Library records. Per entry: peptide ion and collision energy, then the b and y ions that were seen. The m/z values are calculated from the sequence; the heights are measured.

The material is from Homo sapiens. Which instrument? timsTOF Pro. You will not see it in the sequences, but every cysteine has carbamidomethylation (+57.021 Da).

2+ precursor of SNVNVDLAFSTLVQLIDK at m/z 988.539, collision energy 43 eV
375.224 ... 707 "y3", 415.194 ... 1000 "b4", 514.262 ... 508 "b5", 616.366 ... 349 "y5", 629.289 ... 310 "b6", 742.373 ... 71 "b7", 828.519 ... 667 "y7", 960.479 ... 984 "b9", 1163.667 ... 286 "y10", 1234.704 ... 580 "y11"
1347.788 ... 690 "y12", 1462.815 ... 460 "y13"

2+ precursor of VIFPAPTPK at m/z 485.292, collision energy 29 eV
244.166 ... 378 "y2", 442.266 ... 1000 "y4", 513.303 ... 709 "y5", 610.356 ... 959 "y6", 757.424 ... 480 "y7", 870.508 ... 304 "y8"

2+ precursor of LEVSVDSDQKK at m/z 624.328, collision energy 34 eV
275.208 ... 244 "y2", 403.266 ... 710 "y3", 518.293 ... 199 "y4", 605.325 ... 523 "y5", 643.330 ... 455 "b6", 720.352 ... 864 "y6", 819.421 ... 568 "y7", 906.453 ... 1000 "y8", 1005.521 ... 642 "y9", 1134.564 ... 364 "y10"

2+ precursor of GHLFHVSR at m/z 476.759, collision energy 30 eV
262.151 ... 574 "y2", 308.172 ... 78 "b3", 498.278 ... 310 "y4", 592.299 ... 450 "b5", 645.347 ... 690 "y5", 758.431 ... 1000 "y6"

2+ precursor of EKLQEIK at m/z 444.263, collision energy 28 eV
260.197 ... 782 "y2", 371.229 ... 310 "b3", 389.239 ... 678 "y3", 499.287 ... 322 "b4", 517.298 ... 1000 "y4", 628.330 ... 443 "b5", 630.382 ... 988 "y5", 758.477 ... 592 "y6"